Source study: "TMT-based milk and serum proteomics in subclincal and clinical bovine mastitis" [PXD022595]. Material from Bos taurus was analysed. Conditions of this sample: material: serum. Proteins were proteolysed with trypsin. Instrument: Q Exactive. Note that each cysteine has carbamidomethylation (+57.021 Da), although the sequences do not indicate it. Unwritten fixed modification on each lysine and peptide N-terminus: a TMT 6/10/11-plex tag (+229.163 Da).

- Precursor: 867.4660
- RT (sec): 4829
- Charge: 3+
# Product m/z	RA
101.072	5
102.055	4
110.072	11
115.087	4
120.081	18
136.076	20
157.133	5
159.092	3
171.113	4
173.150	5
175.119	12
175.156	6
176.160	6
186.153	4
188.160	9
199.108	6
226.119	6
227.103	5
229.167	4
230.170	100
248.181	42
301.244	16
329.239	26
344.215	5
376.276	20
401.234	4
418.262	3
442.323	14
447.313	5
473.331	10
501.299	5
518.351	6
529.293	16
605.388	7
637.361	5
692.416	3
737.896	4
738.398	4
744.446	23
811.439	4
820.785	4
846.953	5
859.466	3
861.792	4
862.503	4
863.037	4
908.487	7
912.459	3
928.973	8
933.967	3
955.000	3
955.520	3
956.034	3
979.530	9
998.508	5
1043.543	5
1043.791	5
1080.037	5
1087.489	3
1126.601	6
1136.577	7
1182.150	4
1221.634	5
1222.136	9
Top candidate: VLYSSEAFPTNFRDPEAAK
Confidence in the match: 0.99
PTMs: only the fixed ones
Precursor mass error: +2.8 ppm
Matched intensity: 58%
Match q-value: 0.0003
Neutral mass: 2599.376 Da
Order not shown by the fragments: S5-E6, P9-R13, P15-E16
Fragment matches:
mz,ion
376.276,y1
447.313,y2
518.351,y3
744.446,y5
859.466,y6
737.896,y11^2+
811.439,y12^2+
846.953,y13^2+
998.508,y16^2+
1080.037,y17^2+
1136.577,y18^2+
329.239,b1
442.323,b2
605.388,b3
692.416,b4
908.487,b6
979.530,b7
1126.601,b8
928.973,b14^2+
301.244,a1
861.792,precursor-NH3^3+
102.055,imm. E
120.081,imm. F
136.076,imm. Y
230.170,intact tag
738.398,y11^2+ iso1